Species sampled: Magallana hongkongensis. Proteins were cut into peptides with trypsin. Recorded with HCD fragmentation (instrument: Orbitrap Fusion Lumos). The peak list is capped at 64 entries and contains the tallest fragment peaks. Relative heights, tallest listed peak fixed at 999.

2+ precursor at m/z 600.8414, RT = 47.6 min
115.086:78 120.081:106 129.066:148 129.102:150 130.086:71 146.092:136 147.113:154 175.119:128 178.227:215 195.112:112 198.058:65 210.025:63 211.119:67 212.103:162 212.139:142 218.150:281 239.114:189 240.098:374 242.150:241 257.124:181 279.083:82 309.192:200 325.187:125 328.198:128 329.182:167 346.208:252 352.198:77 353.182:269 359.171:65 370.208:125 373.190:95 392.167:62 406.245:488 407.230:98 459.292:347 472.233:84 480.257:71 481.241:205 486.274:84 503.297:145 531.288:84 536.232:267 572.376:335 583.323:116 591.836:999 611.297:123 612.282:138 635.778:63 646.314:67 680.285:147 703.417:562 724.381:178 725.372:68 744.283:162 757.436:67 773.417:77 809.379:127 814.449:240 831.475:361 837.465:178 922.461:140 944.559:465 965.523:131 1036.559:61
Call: QQLQMLLQAK
Reliability: near certain
Modified residues: none
Monoisotopic mass: 1199.6696 Da
Mass error: -1.1 ppm
Share of listed intensity explained: 64%
Bond coverage: 8 of 9
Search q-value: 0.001
Precursor neutral mass: 1199.668 Da
Fragment assignments:
y1-H2O 129.10
y1-NH3 130.09
y1 147.11
y2 218.15
b2-H2O 239.11
b2-NH3 240.10
QL internal 242.15
b2 257.12
y3-H2O 328.20
y3-NH3 329.18
y3 346.21
b3-H2O 352.20
b3-NH3 353.18
b3 370.21
LQM internal 373.19
y4 459.29
b4-H2O 480.26
b4-NH3 481.24
LQML internal 486.27
y5 572.38
precursor-H2O²⁺ 591.84
b5-H2O 611.30
b5-NH3 612.28
y6 703.42
b6-H2O 724.38
y7-NH3 814.45
y7 831.48
b7-H2O 837.47
y8 944.56
b8-H2O 965.52
b9-H2O 1036.56